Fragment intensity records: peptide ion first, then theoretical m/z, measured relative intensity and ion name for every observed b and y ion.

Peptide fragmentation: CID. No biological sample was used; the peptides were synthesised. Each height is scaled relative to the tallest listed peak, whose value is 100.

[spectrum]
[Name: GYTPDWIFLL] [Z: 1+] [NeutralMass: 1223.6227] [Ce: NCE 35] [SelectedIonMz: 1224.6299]
Ion m/z              RelativeIntensity    Ion
392.25               1                    y(3)+
419.19               1                    b(4)+
505.34               1                    y(4)+
534.22               2                    b(5)+
691.42               2                    y(5)+
720.30               5                    b(6)+
806.44               1                    y(6)+
833.38               20                   b(7)+
903.50               21                   y(7)+
980.45               31                   b(8)+
1004.55              10                   y(8)+
1093.54              100                  b(9)+
1167.61              2                    y(9)+

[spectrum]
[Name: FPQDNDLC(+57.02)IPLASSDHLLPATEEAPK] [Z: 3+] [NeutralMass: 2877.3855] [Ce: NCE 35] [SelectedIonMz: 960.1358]
Ion m/z              RelativeIntensity    Ion
315.20               1                    y(3)+
337.67               1                    y(6)++
373.19               2                    b(3)+
373.19               2                    y(7)++
444.25               5                    y(4)+
478.26               3                    y(9)++
488.21               8                    b(4)+
573.29               7                    y(5)+
602.26               7                    b(5)+
603.33               10                   y(11)++
660.84               2                    y(12)++
674.34               7                    y(6)+
717.28               16                   b(6)+
745.37               14                   y(7)+
747.88               11                   y(14)++
783.39               13                   y(15)++
830.37               8                    b(7)+
842.43               70                   y(8)+
888.46               100                  y(17)++
905.91               22                   b(16)++
945.00               33                   y(18)++
990.40               2                    b(8)+
1068.59              21                   y(10)+
1081.56              25                   y(20)++
1103.04              17                   b(20)++
1103.48              25                   b(9)+
1139.08              22                   y(21)++
1153.56              10                   b(21)++
1196.10              16                   y(22)++
1200.54              7                    b(10)+
1205.65              8                    y(11)+
1253.61              31                   y(23)++
1313.62              7                    b(11)+
1317.64              37                   y(24)++
1318.12              37                   b(24)++
1320.68              4                    y(12)+
1366.17              5                    y(25)++
1366.65              5                    b(25)++
1407.71              3                    y(13)+
1471.69              2                    b(13)+
1494.74              4                    y(14)+
1558.72              1                    b(14)+
1565.78              3                    y(15)+
1775.92              6                    y(17)+
1810.81              1                    b(16)+
1923.89              1                    b(17)+

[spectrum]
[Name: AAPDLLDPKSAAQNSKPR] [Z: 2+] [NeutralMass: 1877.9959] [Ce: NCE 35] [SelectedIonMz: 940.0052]
Ion m/z              RelativeIntensity    Ion
272.17               1                    y(2)+
355.16               1                    b(4)+
400.27               1                    y(3)+
461.26               1                    b(9)++
468.25               2                    b(5)+
479.76               1                    y(9)++
487.30               1                    y(4)+
540.29               1                    b(11)++
543.80               1                    y(10)++
581.33               6                    b(6)+
592.33               8                    y(11)++
601.34               2                    y(5)+
696.36               24                   b(7)+
706.39               3                    y(13)++
729.40               4                    y(6)+
740.38               1                    b(15)++
762.93               14                   y(14)++
793.41               17                   b(8)+
800.44               5                    y(7)+
820.44               4                    y(15)++
852.95               2                    b(17)++
868.97               21                   y(16)++
871.47               9                    y(8)+
904.49               14                   y(17)++
921.50               100                  b(9)+
958.51               7                    y(9)+
1008.54              5                    b(10)+
1079.57              3                    b(11)+
1086.60              3                    y(10)+
1150.61              1                    b(12)+
1183.65              100                  y(11)+
1278.67              2                    b(13)+
1298.68              9                    y(12)+
1392.71              1                    b(14)+
1411.77              3                    y(13)+
1479.74              1                    b(15)+
1607.84              2                    b(16)+
1639.88              1                    y(15)+
1704.89              4                    b(17)+

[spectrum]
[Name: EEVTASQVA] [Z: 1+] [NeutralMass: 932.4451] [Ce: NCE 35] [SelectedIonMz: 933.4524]
Ion m/z              RelativeIntensity    Ion
317.18               1                    y(3)+
358.16               2                    b(3)+
404.21               3                    y(4)+
459.21               1                    b(4)+
475.25               2                    y(5)+
530.25               8                    b(5)+
576.30               6                    y(6)+
617.28               5                    b(6)+
675.37               3                    y(7)+
745.34               27                   b(7)+
844.40               100                  b(8)+

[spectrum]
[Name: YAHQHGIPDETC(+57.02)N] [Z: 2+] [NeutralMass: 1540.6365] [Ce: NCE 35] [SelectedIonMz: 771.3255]
Ion m/z              RelativeIntensity    Ion
293.09               1                    y(2)+
372.17               1                    b(3)+
394.14               4                    y(3)+
404.20               1                    b(7)++
500.23               1                    b(4)+
523.18               1                    y(4)+
585.75               1                    y(10)++
625.28               2                    b(11)++
637.28               3                    b(5)+
638.21               2                    y(5)+
654.28               14                   y(11)++
689.79               1                    y(12)++
694.31               5                    b(6)+
705.30               16                   b(12)++
735.26               92                   y(6)+
807.39               100                  b(7)+
848.35               2                    y(7)+
904.44               2                    b(8)+
905.37               3                    y(8)+
1019.47              6                    b(9)+
1042.43              2                    y(9)+
1148.51              11                   b(10)+
1170.48              1                    y(10)+
1249.56              3                    b(11)+

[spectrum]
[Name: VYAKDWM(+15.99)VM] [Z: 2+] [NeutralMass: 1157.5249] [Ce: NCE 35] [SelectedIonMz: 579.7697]
Ion m/z              RelativeIntensity    Ion
249.13               12                   y(2)+
263.14               17                   b(2)+
289.15               1                    b(5)++
334.18               6                    b(3)+
396.16               4                    y(3)+
413.19               1                    y(6)++
448.70               10                   y(7)++
455.71               31                   b(7)++
462.27               4                    b(4)+
505.24               100                  b(8)++
530.24               5                    y(8)++
582.24               1                    y(4)+
697.27               3                    y(5)+
763.38               5                    b(6)+
825.36               8                    y(6)+
896.40               55                   y(7)+
910.41               39                   b(7)+
1009.48              36                   b(8)+
1059.46              3                    y(8)+

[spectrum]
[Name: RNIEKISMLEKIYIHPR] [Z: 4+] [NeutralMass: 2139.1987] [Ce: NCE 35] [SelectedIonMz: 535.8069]
Ion m/z              RelativeIntensity    Ion
175.12               12                   y(1)+
205.12               3                    y(3)++
214.46               2                    b(5)+++
229.13               6                    y(5)+++
252.16               2                    b(6)+++
257.14               2                    b(4)++
271.15               3                    b(2)+
272.17               21                   y(2)+
281.17               16                   b(7)+++
309.52               2                    y(7)+++
321.19               1                    b(5)++
343.19               13                   y(5)++
362.54               4                    b(9)+++
377.73               27                   b(6)++
384.24               12                   b(3)+
390.23               7                    y(9)+++
399.73               16                   y(6)++
405.56               6                    b(10)+++
409.23               25                   y(3)+
421.25               10                   b(7)++
448.26               11                   b(11)+++
462.92               4                    y(11)+++
463.78               28                   y(7)++
485.95               20                   b(12)+++
500.62               19                   y(12)+++
513.28               40                   b(4)+
522.31               44                   y(4)+
528.30               23                   y(8)++
540.30               2                    b(13)+++
543.31               6                    b(9)++
543.32               6                    y(13)+++
584.85               17                   y(9)++
586.33               9                    y(14)+++
623.69               29                   b(15)+++
641.37               49                   b(5)+
650.37               25                   y(10)++
656.04               14                   b(16)+++
671.88               46                   b(11)++
685.38               61                   y(5)+
693.88               100                  y(11)++
750.42               26                   y(12)++
754.46               16                   b(6)+
798.46               17                   y(6)+
809.95               5                    b(13)++
814.47               6                    y(13)++
841.49               3                    b(7)+
866.49               4                    b(14)++
926.56               4                    y(7)+
935.53               1                    y(15)++
972.53               2                    b(8)+
983.55               1                    b(16)++
992.56               1                    y(16)++
1055.60              1                    y(8)+

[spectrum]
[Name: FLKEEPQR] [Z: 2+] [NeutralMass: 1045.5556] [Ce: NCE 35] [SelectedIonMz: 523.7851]
Ion m/z              RelativeIntensity    Ion
175.12               3                    y(1)+
261.16               8                    b(2)+
265.14               1                    y(4)++
303.18               1                    y(2)+
324.17               1                    b(5)++
329.66               1                    y(5)++
372.70               1                    b(6)++
389.25               5                    b(3)+
393.71               100                  y(6)++
400.23               45                   y(3)+
450.25               20                   y(7)++
518.30               14                   b(4)+
529.27               11                   y(4)+
647.34               16                   b(5)+
658.32               82                   y(5)+
744.39               1                    b(6)+
786.41               49                   y(6)+
872.45               3                    b(7)+
899.49               2                    y(7)+

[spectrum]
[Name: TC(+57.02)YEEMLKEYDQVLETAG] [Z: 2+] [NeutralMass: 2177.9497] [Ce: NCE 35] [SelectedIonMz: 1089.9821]
Ion m/z              RelativeIntensity    Ion
377.17               12                   y(4)+
425.15               7                    b(3)+
490.25               34                   y(5)+
554.19               17                   b(4)+
589.32               14                   y(6)+
592.75               1                    b(9)++
674.28               1                    b(10)++
683.23               17                   b(5)+
683.35               17                   y(12)++
717.38               15                   y(7)+
731.80               8                    b(11)++
813.39               6                    y(14)++
814.27               30                   b(6)+
832.40               19                   y(8)+
877.91               45                   y(15)++
901.90               27                   b(14)++
927.36               75                   b(7)+
959.44               14                   y(16)++
995.47               27                   y(9)+
1039.46              10                   y(17)++
1055.45              42                   b(8)+
1124.51              9                    y(10)+
1184.50              36                   b(9)+
1252.61              45                   y(11)+
1347.56              88                   b(10)+
1365.69              13                   y(12)+
1462.59              52                   b(11)+
1496.73              8                    y(13)+
1590.65              49                   b(12)+
1625.77              5                    y(14)+
1689.71              100                  b(13)+
1754.82              2                    y(15)+
1802.80              57                   b(14)+
1917.88              2                    y(16)+
1931.84              13                   b(15)+

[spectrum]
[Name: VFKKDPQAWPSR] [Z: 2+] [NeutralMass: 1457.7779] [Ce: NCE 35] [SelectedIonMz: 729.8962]
Ion m/z              RelativeIntensity    Ion
247.14               1                    b(2)+
262.15               2                    y(2)+
359.20               13                   y(3)+
375.24               3                    b(3)+
421.22               1                    y(7)++
422.24               1                    b(7)++
478.73               1                    y(8)++
503.33               6                    b(4)+
542.78               4                    y(9)++
545.28               8                    y(4)+
599.32               1                    b(10)++
606.83               31                   y(10)++
616.32               6                    y(5)+
618.36               23                   b(5)+
680.36               9                    y(11)++
715.41               1                    b(6)+
744.38               1                    y(6)+
841.43               100                  y(7)+
843.47               3                    b(7)+
914.51               4                    b(8)+
956.46               36                   y(8)+
1084.55              25                   y(9)+
1100.59              14                   b(9)+
1197.64              1                    b(10)+
1212.65              4                    y(10)+
1284.67              1                    b(11)+
1359.72              1                    y(11)+

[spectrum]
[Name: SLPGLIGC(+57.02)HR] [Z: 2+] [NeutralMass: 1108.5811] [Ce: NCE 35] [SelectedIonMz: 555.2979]
Ion m/z              RelativeIntensity    Ion
175.12               1                    y(1)+
201.12               1                    b(2)+
298.18               1                    b(3)+
312.18               1                    y(2)+
321.66               1                    y(5)++
355.20               1                    b(4)+
378.20               1                    y(6)++
406.71               1                    y(7)++
455.24               100                  y(8)++
468.24               2                    b(9)++
468.28               2                    b(5)+
472.21               1                    y(3)+
511.78               1                    y(9)++
529.23               6                    y(4)+
581.37               1                    b(6)+
638.39               1                    b(7)+
642.31               5                    y(5)+
755.40               1                    y(6)+
798.42               1                    b(8)+
812.42               1                    y(7)+
909.47               6                    y(8)+
935.48               1                    b(9)+
1022.56              1                    y(9)+

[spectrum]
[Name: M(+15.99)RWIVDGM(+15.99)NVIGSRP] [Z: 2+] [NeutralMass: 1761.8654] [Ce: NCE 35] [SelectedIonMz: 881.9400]
Ion m/z              RelativeIntensity    Ion
272.17               1                    y(2)+
304.14               1                    b(2)+
359.20               1                    y(3)+
416.23               1                    y(4)+
490.22               1                    b(3)+
511.23               1                    b(8)++
529.31               1                    y(5)+
531.26               1                    y(10)++
568.25               1                    b(9)++
603.31               1                    b(4)+
628.38               1                    y(6)+
637.33               1                    y(12)++
674.33               1                    b(11)++
702.38               1                    b(5)+
730.37               1                    y(13)++
742.42               1                    y(7)+
746.36               1                    b(13)++
808.42               2                    y(14)++
817.40               100                  b(6)+
824.41               13                   b(14)++
874.42               1                    b(7)+
889.46               1                    y(8)+
946.48               49                   y(9)+
1021.46              1                    b(8)+
1061.50              2                    y(10)+
1135.50              1                    b(9)+
1160.57              1                    y(11)+
1234.57              1                    b(10)+
1273.66              1                    y(12)+
1347.65              1                    b(11)+
1459.74              2                    y(13)+
1491.71              1                    b(13)+

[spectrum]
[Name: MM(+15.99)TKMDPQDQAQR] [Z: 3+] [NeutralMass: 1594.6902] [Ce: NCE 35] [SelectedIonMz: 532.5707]
Ion m/z              RelativeIntensity    Ion
175.12               5                    y(1)+
251.64               1                    y(4)++
279.08               5                    b(2)+
303.18               4                    y(2)+
309.15               1                    y(5)++
320.14               1                    b(5)++
373.18               1                    y(6)++
374.21               11                   y(3)+
377.65               16                   b(6)++
380.13               1                    b(3)+
421.71               100                  y(7)++
426.18               2                    b(7)++
479.22               3                    y(8)++
490.21               13                   b(8)++
502.27               18                   y(4)+
508.23               2                    b(4)+
547.72               12                   b(9)++
608.79               4                    y(10)++
611.75               9                    b(10)++
617.30               29                   y(5)+
639.27               4                    b(5)+
647.27               3                    b(11)++
659.31               46                   y(11)++
711.30               2                    b(12)++
732.83               28                   y(12)++
745.36               3                    y(6)+
754.29               41                   b(6)+
842.41               9                    y(7)+
851.35               1                    b(7)+
957.44               1                    y(8)+
979.40               1                    b(8)+
1088.48              1                    y(9)+
1094.43              1                    b(9)+